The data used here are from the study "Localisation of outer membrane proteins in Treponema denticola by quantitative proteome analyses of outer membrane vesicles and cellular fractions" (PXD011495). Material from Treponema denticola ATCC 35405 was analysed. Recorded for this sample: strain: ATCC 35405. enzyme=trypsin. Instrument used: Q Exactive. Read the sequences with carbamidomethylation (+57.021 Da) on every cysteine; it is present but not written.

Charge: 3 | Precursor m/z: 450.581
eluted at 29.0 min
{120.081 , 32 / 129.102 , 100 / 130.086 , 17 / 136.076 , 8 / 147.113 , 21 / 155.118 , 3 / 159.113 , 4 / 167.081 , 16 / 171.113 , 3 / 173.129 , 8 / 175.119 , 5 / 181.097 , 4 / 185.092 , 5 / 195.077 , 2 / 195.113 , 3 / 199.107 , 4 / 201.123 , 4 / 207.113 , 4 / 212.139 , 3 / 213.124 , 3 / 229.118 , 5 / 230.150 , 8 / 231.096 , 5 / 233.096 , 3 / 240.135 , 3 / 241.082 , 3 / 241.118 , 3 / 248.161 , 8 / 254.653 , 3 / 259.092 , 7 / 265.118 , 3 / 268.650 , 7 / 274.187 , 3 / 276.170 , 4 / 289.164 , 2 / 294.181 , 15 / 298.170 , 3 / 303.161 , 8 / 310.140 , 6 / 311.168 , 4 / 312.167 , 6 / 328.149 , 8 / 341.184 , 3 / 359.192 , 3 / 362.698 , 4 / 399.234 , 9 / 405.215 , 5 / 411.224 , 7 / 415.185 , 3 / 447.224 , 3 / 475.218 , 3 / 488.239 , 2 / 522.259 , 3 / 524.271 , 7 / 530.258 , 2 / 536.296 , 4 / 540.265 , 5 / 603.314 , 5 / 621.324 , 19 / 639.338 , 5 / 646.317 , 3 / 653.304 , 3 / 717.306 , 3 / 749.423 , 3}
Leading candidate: TKEEIKPTEFK, 99%
Mods: none
Intensity explained: 57%
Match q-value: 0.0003
Source protein: Uncharacterized protein (TDE_1642, Q73M67)
Residues: 51-61
Labelled peaks:
{120.081 , 32 [immonium F] / 129.102 , 100 [y(1)-H2O] / 130.086 , 17 [y(1)-NH3] / 136.076 , 8 [unassigned] / 147.113 , 21 [y(1)] / 155.118 , 3 [unassigned] / 159.113 , 4 [unassigned] / 167.081 , 16 [unassigned] / 171.113 , 3 [unassigned] / 173.129 , 8 [unassigned] / 175.119 , 5 [unassigned] / 181.097 , 4 [unassigned] / 185.092 , 5 [unassigned] / 195.077 , 2 [unassigned] / 195.113 , 3 [unassigned] / 199.107 , 4 [unassigned] / 201.123 , 4 [unassigned] / 207.113 , 4 [unassigned] / 212.139 , 3 [b(2)-H2O] / 213.124 , 3 [b(2)-NH3] / 229.118 , 5 [unassigned] / 230.150 , 8 [b(2)] / 231.096 , 5 [unassigned] / 233.096 , 3 [unassigned] / 240.135 , 3 [unassigned] / 241.082 , 3 [unassigned] / 241.118 , 3 [unassigned] / 248.161 , 8 [unassigned] / 254.653 , 3 [unassigned] / 259.092 , 7 [unassigned] / 265.118 , 3 [unassigned] / 268.650 , 7 [unassigned] / 274.187 , 3 [unassigned] / 276.170 , 4 [y(2)-H2O] / 289.164 , 2 [unassigned] / 294.181 , 15 [y(2)] / 298.170 , 3 [unassigned] / 303.161 , 8 [unassigned] / 310.140 , 6 [internal-PTE-H2O] / 311.168 , 4 [y(5)^2+] / 312.167 , 6 [unassigned] / 328.149 , 8 [internal-PTE] / 341.184 , 3 [b(3)-H2O] / 359.192 , 3 [b(3)] / 362.698 , 4 [unassigned] / 399.234 , 9 [unassigned] / 405.215 , 5 [y(3)-H2O] / 411.224 , 7 [unassigned] / 415.185 , 3 [unassigned] / 447.224 , 3 [unassigned] / 475.218 , 3 [internal-PTEF] / 488.239 , 2 [b(4)] / 522.259 , 3 [unassigned] / 524.271 , 7 [y(4)] / 530.258 , 2 [unassigned] / 536.296 , 4 [unassigned] / 540.265 , 5 [unassigned] / 603.314 , 5 [y(5)-H2O] / 621.324 , 19 [y(5)] / 639.338 , 5 [unassigned] / 646.317 , 3 [unassigned] / 653.304 , 3 [unassigned] / 717.306 , 3 [unassigned] / 749.423 , 3 [y(6)]}